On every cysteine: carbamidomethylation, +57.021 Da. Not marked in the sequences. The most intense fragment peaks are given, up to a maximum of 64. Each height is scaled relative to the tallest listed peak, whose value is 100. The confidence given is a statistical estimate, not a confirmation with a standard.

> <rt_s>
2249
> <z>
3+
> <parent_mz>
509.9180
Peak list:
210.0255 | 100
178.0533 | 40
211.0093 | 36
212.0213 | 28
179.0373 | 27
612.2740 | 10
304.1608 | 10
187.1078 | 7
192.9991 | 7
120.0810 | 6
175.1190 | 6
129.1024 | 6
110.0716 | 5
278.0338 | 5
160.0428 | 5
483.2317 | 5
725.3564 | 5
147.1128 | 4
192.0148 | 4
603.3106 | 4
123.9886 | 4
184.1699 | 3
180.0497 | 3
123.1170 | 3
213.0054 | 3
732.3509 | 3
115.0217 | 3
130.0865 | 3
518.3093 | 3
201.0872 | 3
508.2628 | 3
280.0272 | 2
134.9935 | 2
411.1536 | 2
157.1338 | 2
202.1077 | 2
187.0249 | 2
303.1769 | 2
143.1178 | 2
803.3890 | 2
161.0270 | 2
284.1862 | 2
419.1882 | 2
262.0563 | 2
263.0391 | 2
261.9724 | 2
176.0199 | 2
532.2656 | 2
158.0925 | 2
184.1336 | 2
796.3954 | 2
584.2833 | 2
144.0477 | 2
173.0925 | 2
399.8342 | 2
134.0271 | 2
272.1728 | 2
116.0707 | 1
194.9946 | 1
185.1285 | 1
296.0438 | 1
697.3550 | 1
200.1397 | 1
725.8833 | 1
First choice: RNPDELAEALDER
Est. probability: 90%
Calculated mass: 1526.7325 Da; Intensity explained: 12%; Backbone bonds with an ion: 8 of 12; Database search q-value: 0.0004; Order taken from the database: R1-D4, A9-L10
Labelled peaks: {"b5": 612.2740, "y2": 304.1608, "y1": 175.1190, "b4": 483.2317, "b6": 725.3564, "y5": 603.3106, "y6": 732.3509, "y7": 803.3890, "y3": 419.1882, "y1-NH3": 158.0925, "b7": 796.3954}

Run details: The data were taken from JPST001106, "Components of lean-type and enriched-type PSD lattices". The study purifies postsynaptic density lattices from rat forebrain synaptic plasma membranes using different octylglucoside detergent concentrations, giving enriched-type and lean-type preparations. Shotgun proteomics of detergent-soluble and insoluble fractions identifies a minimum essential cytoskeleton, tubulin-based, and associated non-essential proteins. Digested with trypsin. Mass spectrometer Q Exactive, fragmentation HCD.